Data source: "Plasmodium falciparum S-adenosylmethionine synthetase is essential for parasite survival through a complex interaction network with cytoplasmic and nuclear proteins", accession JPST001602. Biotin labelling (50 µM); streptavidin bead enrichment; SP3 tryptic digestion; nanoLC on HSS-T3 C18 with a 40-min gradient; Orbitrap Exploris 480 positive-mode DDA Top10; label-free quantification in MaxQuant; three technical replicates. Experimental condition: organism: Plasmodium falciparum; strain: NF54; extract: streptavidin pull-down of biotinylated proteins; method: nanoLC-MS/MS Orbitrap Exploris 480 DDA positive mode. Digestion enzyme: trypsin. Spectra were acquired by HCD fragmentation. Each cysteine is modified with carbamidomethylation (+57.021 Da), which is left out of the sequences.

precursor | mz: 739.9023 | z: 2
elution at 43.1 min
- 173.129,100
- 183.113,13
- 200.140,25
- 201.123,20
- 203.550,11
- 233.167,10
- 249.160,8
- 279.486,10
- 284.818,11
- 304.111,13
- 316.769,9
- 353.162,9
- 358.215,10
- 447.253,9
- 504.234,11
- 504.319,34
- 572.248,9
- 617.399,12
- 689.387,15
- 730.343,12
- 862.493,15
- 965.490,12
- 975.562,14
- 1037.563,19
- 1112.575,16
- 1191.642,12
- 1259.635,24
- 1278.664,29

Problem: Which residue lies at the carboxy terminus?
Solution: Lysine (K)

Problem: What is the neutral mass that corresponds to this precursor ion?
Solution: 1477.790 Da, i.e. (m/z − 1.00728) × 2.

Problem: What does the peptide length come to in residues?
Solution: The peptide is 13 residues long.

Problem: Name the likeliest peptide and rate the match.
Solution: SISDTLMNLPFIK 0.99

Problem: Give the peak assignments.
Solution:
m/z 504.319: y4+
m/z 617.399: y5+
m/z 862.493: y7+
m/z 975.562: y8+
m/z 1191.642: y10+
m/z 1278.664: y11+
m/z 201.123: b2+
m/z 504.234: b5+
m/z 183.113: b2-H2O+
m/z 730.343: b7-H2O+
m/z 173.129: a2+
m/z 304.111: internal SDT
m/z 358.215: internal LPF
Likely interfering peptide: QVLFDENIFFFEIEGDKK, 3+, precursor 740.04. Ions: y4+ 447.253, y6+ 689.387, y8+ 965.490, y10+ 1259.635